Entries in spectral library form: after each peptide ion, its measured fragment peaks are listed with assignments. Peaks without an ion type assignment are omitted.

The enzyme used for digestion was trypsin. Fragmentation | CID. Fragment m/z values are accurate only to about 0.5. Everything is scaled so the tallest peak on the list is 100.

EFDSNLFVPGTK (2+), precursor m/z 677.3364
402.19 (100) y4
403.29 (16) y4 iso1
501.37 (28) y5
648.35 (48) y6
649.31 (14) y6 iso1
761.39 (11) y7
875.60 (12) y8
952.52 (32) b8
953.47 (12) b8 iso1
Confidence in the match: high